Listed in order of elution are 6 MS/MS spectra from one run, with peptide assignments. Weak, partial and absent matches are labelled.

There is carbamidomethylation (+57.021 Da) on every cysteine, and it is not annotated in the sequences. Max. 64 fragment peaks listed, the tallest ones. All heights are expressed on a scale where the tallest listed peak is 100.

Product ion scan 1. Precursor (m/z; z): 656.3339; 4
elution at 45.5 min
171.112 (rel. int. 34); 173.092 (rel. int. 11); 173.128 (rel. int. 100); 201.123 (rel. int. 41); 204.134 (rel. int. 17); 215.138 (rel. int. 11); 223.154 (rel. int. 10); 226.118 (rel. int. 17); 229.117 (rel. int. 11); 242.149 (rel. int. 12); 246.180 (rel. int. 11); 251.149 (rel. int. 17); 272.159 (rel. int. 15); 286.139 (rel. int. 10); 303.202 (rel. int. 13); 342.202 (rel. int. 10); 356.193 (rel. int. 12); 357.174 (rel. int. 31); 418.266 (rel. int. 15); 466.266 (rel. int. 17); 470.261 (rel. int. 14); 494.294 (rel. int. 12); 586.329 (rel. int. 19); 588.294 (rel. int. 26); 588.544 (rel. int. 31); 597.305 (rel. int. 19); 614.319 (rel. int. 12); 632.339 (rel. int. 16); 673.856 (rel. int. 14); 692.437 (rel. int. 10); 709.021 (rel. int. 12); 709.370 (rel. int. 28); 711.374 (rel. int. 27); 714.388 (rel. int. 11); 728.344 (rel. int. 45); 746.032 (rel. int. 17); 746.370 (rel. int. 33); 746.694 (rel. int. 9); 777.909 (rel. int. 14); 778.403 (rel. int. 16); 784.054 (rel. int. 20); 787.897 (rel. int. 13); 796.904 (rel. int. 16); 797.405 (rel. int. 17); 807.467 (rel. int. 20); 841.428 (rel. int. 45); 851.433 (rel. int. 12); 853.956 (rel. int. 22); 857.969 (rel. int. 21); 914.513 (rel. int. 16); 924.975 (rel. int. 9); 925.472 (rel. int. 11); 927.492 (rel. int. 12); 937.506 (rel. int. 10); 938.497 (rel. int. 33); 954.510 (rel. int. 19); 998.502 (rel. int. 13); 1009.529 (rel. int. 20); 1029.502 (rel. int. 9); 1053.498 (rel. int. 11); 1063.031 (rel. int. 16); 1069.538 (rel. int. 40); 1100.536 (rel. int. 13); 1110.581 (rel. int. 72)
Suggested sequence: GLTPQEFFFHAMGGREGLIDTAVK via the M+1 peak (confidence 85%)
Peak identities:
171.11 b2
201.12 y4-NH3++
246.18 y2
272.16 b3
418.27 y4
588.29 y21++++
588.54 y21++++ isotope
673.86 y13++
709.02 y19+++
709.37 y14++
777.91 y15++
784.05 y21+++
851.43 y16++
924.98 y17++
925.47 y17++ isotope
998.50 y18++
1063.03 y19++

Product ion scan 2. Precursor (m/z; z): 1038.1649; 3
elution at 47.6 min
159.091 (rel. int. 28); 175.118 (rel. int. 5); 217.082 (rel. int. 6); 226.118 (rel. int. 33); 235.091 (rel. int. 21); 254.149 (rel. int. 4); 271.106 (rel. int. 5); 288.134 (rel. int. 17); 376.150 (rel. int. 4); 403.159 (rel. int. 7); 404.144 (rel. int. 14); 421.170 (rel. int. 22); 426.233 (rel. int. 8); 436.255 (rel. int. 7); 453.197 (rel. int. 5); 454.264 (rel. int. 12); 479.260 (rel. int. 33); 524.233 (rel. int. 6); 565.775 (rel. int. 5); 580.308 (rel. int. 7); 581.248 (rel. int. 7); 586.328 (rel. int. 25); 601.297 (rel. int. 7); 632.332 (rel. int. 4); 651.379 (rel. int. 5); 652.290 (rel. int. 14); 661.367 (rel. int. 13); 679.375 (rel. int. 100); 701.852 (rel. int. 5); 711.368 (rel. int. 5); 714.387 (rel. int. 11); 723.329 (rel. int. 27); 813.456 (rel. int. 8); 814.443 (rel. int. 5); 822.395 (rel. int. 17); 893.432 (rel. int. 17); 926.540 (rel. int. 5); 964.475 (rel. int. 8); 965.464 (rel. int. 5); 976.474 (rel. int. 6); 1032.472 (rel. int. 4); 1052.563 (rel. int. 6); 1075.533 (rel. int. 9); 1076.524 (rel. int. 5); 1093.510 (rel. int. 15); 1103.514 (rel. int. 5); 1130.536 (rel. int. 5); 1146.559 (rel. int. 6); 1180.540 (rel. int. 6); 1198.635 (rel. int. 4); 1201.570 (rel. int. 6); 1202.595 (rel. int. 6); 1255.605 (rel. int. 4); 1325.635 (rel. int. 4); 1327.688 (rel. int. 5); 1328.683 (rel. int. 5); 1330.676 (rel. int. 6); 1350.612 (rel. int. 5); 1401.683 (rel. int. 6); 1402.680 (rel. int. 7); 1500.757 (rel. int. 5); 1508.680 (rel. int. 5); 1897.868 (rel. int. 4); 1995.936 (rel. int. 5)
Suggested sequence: VTPQPGVPPEEAGAAVAAESSTGTWTTVWTD (confidence 90%)
Peak identities:
159.09 Imm-W
217.08 y2-H2O
235.09 y2
254.15 int. PGV
403.16 y3-H2O
421.17 y3
426.23 b4
453.20 int. PPEE
479.26 int. PQPGV
524.23 int. PPEEA
580.31 b6
651.38 a7
661.37 b7-H2O
679.38 b7
1032.47 precursor-NH3+++
1202.60 b12
1401.68 b15
1402.68 b15 isotope
1500.76 b16

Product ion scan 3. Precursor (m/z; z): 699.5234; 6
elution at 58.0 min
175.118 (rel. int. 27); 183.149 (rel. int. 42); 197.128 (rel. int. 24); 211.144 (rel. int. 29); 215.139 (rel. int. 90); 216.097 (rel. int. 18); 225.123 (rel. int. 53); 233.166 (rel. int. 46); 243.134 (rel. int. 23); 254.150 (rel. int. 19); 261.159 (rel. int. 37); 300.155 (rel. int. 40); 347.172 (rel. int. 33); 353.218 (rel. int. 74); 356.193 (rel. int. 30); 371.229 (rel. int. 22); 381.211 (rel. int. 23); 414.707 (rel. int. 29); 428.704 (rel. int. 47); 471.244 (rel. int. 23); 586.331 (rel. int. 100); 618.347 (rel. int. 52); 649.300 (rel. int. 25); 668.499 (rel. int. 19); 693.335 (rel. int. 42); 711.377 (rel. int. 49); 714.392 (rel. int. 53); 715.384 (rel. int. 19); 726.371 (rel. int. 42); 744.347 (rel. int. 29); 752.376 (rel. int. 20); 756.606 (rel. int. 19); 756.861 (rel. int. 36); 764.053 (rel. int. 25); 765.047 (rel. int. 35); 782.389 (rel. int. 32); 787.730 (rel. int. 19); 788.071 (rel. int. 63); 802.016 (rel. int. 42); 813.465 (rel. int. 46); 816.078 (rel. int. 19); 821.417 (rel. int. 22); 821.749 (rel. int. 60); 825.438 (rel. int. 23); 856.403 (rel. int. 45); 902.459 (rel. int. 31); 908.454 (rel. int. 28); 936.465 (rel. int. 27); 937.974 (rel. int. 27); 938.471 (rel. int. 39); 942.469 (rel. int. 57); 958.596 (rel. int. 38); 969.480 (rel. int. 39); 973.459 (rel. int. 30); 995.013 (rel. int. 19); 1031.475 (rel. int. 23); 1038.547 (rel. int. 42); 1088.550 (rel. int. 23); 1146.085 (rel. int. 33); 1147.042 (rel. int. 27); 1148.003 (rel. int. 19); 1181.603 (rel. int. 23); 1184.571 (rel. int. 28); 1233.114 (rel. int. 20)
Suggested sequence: ELGVPIVMHDYLTGGFTANTSLAHYCRDN[+0.9840]GLLLHIHR (confidence 80%)
Peak identities:
175.12 y1
215.14 a2
216.10 int. TGG
225.12 b2-H2O
243.13 b2
254.15 int. GVP
300.16 b3
381.21 b4-H2O
693.34 int. PIVMHD
726.37 y18+++
788.07 y20+++
821.75 y21+++
938.47 y15++
942.47 y25+++
958.60 y8
995.01 y16++
1038.55 y17++
1146.09 y19++
1181.60 y20++

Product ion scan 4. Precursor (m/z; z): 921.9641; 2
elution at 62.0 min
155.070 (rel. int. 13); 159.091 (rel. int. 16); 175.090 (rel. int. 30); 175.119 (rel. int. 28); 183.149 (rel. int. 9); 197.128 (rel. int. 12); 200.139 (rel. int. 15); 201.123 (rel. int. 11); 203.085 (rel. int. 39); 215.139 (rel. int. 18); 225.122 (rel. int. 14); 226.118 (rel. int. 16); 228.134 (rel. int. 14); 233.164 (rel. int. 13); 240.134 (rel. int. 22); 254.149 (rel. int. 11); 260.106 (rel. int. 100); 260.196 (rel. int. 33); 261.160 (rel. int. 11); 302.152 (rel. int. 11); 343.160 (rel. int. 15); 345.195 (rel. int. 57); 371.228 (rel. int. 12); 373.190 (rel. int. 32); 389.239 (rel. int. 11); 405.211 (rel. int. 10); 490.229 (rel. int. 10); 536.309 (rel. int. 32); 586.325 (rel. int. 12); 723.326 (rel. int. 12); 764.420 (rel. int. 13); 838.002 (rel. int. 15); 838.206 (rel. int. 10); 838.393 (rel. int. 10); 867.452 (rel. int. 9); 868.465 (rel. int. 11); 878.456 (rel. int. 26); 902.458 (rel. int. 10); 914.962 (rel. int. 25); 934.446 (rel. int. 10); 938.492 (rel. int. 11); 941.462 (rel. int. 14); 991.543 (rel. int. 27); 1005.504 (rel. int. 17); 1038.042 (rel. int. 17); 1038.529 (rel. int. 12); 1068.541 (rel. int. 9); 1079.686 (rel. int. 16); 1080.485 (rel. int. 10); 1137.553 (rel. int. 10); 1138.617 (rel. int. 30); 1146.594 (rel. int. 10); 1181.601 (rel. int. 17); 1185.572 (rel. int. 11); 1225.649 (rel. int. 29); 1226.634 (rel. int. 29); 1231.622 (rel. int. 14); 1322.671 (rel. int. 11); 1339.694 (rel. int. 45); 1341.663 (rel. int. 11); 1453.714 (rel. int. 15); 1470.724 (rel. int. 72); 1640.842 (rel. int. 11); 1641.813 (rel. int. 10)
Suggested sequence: AMGIMNSFINDIFEKL (confidence 99%)
Peak identities:
175.09 a2
200.14 int. IN-CO
203.09 b2
228.13 int. IN
233.16 int. FI-CO
260.11 b3
260.20 y2
261.16 int. FI
302.15 int. MGI
343.16 int. IND
345.20 a4
371.23 y3-H2O
373.19 b4
389.24 y3
405.21 int. FEK
490.23 int. FIND
536.31 y4
764.42 y6
878.46 y7
991.54 y8
1138.62 y9
1225.65 y10
1322.67 y11-NH3
1339.69 y11
1453.71 y12-NH3
1470.72 y12
1640.84 y14

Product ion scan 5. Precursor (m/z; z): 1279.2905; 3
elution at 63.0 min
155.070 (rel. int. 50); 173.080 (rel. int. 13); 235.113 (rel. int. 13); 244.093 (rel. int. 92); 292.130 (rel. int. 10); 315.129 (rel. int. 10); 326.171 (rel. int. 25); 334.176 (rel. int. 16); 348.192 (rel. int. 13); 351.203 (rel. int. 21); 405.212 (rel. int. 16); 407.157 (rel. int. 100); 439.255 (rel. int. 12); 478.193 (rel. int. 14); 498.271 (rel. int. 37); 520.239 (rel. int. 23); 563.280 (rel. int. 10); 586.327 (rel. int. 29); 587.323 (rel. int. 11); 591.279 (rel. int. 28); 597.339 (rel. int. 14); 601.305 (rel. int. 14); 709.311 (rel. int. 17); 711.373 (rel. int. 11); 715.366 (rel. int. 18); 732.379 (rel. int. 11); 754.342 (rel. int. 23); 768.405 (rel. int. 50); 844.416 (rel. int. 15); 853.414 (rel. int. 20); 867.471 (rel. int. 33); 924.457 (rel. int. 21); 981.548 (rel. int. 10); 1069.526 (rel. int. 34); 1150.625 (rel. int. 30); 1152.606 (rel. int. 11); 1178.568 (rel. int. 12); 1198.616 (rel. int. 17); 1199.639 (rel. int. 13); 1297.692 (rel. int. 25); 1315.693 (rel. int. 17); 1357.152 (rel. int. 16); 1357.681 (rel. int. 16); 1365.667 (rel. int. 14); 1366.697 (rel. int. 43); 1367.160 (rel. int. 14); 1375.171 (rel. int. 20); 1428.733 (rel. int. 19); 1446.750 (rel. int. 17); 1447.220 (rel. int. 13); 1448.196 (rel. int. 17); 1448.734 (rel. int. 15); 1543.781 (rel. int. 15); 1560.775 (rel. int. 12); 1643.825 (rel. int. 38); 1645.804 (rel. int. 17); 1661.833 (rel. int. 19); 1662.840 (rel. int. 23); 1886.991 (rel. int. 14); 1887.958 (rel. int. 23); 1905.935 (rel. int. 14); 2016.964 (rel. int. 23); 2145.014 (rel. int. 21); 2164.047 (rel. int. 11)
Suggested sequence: DQYIAYVAYPLDLFEEGSVTNMFTSIVGNVFGFK via the M+1 peak (confidence 40%) or DQYIAYVAYPLDLFEEGSVTN[+0.9840]MFTSIVGNVFGFK (confidence 10%)
A deamidated peptide is hard to tell from a heavier isotope of the unmodified one.
Peak identities for the leading candidate:
244.09 b2
292.13 int. QY
326.17 int. PLD
334.18 y3-NH3
348.19 int. YIA
351.20 y3
405.21 int. QYI
407.16 b3
439.26 int. PLDL
498.27 y4
520.24 b4
563.28 a5
586.33 int. PLDLF
591.28 b5
597.34 y5
711.37 y6
715.37 y13-NH3++
754.34 b6
768.41 y7
853.41 b7
867.47 y8
924.46 b8
1150.63 y11-H2O
1297.69 y12-H2O
1315.69 y12
1365.67 y25-H2O++
1428.73 y13-H2O
1446.75 y13
1447.22 y26-H2O++
1543.78 y14-NH3
1560.78 y14
1643.83 y15-H2O
1661.83 y15
1662.84 y15 isotope
1887.96 y18-NH3
2016.96 y19-NH3
2145.01 y20-H2O

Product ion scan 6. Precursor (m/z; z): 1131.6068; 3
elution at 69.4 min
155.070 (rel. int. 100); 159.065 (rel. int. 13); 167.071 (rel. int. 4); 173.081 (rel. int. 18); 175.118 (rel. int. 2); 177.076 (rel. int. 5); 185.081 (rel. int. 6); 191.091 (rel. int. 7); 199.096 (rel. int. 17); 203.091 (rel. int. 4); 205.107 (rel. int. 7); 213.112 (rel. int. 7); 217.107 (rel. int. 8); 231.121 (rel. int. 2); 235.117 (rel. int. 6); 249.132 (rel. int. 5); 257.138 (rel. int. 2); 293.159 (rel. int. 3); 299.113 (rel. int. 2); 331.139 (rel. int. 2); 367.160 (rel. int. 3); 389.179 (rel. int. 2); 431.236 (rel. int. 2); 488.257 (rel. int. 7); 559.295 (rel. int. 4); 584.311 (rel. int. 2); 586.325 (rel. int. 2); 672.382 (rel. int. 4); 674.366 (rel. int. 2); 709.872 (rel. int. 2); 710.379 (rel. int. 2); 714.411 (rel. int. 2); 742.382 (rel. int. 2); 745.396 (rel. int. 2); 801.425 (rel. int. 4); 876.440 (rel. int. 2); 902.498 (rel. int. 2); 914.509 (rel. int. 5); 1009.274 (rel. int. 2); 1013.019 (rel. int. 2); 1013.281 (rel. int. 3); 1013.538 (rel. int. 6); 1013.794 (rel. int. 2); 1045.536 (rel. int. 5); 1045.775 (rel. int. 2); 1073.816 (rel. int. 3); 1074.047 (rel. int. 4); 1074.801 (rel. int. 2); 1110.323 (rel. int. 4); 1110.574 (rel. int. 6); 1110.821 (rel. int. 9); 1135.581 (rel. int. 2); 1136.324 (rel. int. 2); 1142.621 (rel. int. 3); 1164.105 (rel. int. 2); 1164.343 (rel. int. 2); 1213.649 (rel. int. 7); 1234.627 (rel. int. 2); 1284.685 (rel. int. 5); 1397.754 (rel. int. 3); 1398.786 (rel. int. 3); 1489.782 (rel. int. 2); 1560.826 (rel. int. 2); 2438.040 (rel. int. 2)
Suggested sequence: YAERVGAGAPVYLAAVLEYLAAEVLELAGNAAR via the M+2 peak (confidence 99%)
Peak identities:
175.12 y1
431.24 y4
488.26 y5
559.30 y6
672.38 y7
674.37 b13++
709.87 b14++
710.38 b14++ isotope
745.40 b15++
801.43 y8
914.51 y9
1013.54 y20-H2O++
1045.54 b20-NH3++
1142.62 y11
1213.65 y12
1234.63 b12
1284.69 y13
1397.75 y14
1489.78 b15
1560.83 y15

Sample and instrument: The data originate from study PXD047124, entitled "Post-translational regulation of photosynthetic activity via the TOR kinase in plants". organism=Nicotiana benthamiana. The sample: material: leaf; treatment: vehicle (DMSO). Proteins were cut into peptides with trypsin. The fragmentation method was HCD, and the measurements were made on Q Exactive.